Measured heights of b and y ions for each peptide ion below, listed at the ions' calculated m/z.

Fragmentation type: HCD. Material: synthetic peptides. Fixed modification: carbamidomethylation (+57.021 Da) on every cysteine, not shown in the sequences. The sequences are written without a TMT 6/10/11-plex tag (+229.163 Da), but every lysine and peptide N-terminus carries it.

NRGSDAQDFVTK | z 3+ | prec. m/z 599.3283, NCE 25
250.661,20(b2++) 288.700,20(y3++) 376.276,100(y1) 380.201,529(b5++) 415.720,20(b6++) 477.323,430(y2)
479.749,120(b7++) 537.262,999(b8++) 576.392,190(y3) 610.797,330(b9++) 660.331,390(b10++) 710.855,70(b11++)
723.460,400(y4) 759.395,30(b5) 838.487,70(y5) 1037.583,240(y7) 1073.517,30(b8) 1220.586,20(b9)

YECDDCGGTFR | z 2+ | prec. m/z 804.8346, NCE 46
175.119,999(y1) 322.187,210(y2) 393.234,529(b1) 423.235,50(y3) 480.257,70(y4) 522.276,529(b2)
537.278,130(y5) 682.307,160(b3) 697.309,659(y6) 797.334,320(b4) 812.336,210(y7) 912.361,390(b5)
927.362,30(y8) 1072.391,40(b6) 1087.393,20(y9) 1129.413,50(b7) 1186.434,40(b8) 1216.436,20(y10)

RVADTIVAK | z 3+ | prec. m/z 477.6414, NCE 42
193.639,70(b1++) 243.174,20(b2++) 278.692,30(b3++) 336.206,999(b4++) 376.276,500(y1) 386.271,60(b1)
386.729,210(b5++) 443.271,70(b6++) 447.313,579(y2) 492.806,40(b7++) 546.381,400(y3) 556.377,40(b3)
659.465,40(y4) 671.404,250(b4) 760.513,50(y5) 772.451,140(b5) 885.536,50(b6)

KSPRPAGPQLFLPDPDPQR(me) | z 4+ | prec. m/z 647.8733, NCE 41
189.135,150(y1) 313.666,50(y5++) 384.913,20(b7+++) 414.246,999(y3) 417.264,70(b8+++) 459.950,450(b9+++)
464.311,20(b4++) 497.645,90(b10+++) 529.273,20(y4) 546.668,10(b11+++) 576.866,110(b7++) 587.428,10(b1)
625.393,50(b8++) 626.326,460(y5) 687.407,10(b15+++) 689.422,689(b9++) 741.353,30(y6) 745.964,320(b10++)
819.498,180(b11++) 838.405,110(y7) 876.040,10(b12++) 951.489,20(y8)

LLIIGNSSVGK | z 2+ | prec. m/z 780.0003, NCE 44
343.254,999(b1) 376.276,190(y1) 433.297,350(y2) 456.338,809(b2) 532.366,110(y3) 569.422,450(b3)
619.398,80(y4) 682.506,100(b4) 706.430,80(y5) 739.528,60(b5) 820.473,50(y6) 853.571,30(b6)
877.494,190(y7) 940.603,30(b7) 990.578,100(y8) 1027.635,20(b8) 1103.662,50(y9) 1216.746,30(y10)

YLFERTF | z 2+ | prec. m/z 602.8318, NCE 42
166.086,290(y1) 267.134,240(y2) 393.234,789(b1) 423.235,270(y3) 469.768,220(b5++) 506.318,999(b2)
552.278,100(y4) 653.386,569(b3) 699.346,150(y5) 782.429,470(b4) 812.430,200(y6)

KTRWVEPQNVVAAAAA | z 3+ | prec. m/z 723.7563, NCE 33
161.092,261(y2) 232.129,65(y3) 303.166,22(y4) 565.366,22(b5++) 629.887,196(b6++) 742.443,196(b8++)
799.464,999(b9++) 848.999,847(b10++) 898.533,348(b11++) 934.051,348(b12++) 969.570,239(b13++) 1005.088,87(b14++)
1258.767,22(b6)

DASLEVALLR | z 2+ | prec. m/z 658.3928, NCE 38
175.119,989(y1) 288.203,90(y2) 345.197,490(b1) 401.287,60(y3) 416.234,180(b2) 472.324,80(y4)
503.266,260(b3) 571.393,380(y5) 616.350,290(b4) 700.435,90(y6) 745.393,999(b5) 813.519,80(y7)
844.461,430(b6) 900.551,160(y8) 915.498,709(b7) 971.588,519(y9) 1028.583,240(b8) 1141.667,80(b9)

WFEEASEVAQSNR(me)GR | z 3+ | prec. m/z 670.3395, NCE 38
175.119,410(y1) 201.632,50(y3++) 232.140,190(y2) 258.654,70(y4++) 302.170,130(y5++) 366.199,90(y6++)
401.718,240(y7++) 416.250,709(b1) 451.252,999(y8++) 515.773,80(y9++) 559.289,140(y10++) 563.318,450(b2)
594.808,549(y11++) 603.332,160(y5) 659.329,519(y12++) 692.361,969(b3) 723.850,330(y13++) 731.391,130(y6)
797.384,689(y14++) 802.428,230(y7) 821.403,979(b4) 889.439,70(b13++) 892.440,599(b5) 901.496,70(y8)
917.950,350(b14++) 979.472,470(b6) 1108.515,709(b7) 1117.571,60(y10) 1207.583,90(b8) 1278.620,50(b9)

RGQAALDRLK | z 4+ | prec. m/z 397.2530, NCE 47
193.639,170(b1++) 222.150,140(b2++) 286.179,220(b3++) 321.698,280(b4++) 323.234,190(y3++) 357.216,599(b5++)
376.276,999(y1) 380.748,70(y4++) 386.271,130(b1) 413.758,140(b6++) 437.290,80(y5++) 443.293,689(b2)
471.272,509(b7++) 472.808,70(y6++) 489.360,420(y2) 508.327,70(y7++) 571.351,110(b3) 600.867,70(y9++)
642.388,110(b4) 713.426,190(b5) 941.537,70(b7)

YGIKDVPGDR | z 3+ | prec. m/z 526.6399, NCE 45
175.119,999(y1) 290.146,40(y2) 347.167,20(y3) 393.234,110(b1) 444.220,350(y4) 450.255,90(b2)
460.802,80(b4++) 518.316,759(b5++) 543.289,609(y5) 563.339,70(b3) 567.850,40(b6++) 593.343,40(y9++)
658.315,50(y6) 702.400,40(b9++)

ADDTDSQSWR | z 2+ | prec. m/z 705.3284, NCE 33
175.119,370(y1) 301.207,150(b1) 361.198,70(y2) 416.234,340(b2) 448.230,50(y3) 531.261,569(b3)
576.289,30(y4) 632.309,60(b4) 663.321,999(y5) 747.336,819(b5) 778.348,30(y6) 834.368,60(b6)
879.396,330(y7) 962.426,100(b7) 994.422,130(y8) 1049.458,120(b8) 1109.449,60(y9) 1235.538,40(b9)

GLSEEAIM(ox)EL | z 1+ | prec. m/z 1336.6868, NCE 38
287.192,210(b1) 400.276,250(b2) 408.180,20(y3) 487.308,240(b3) 616.350,420(b4) 745.393,999(b5)
816.430,849(b6) 929.514,250(b7)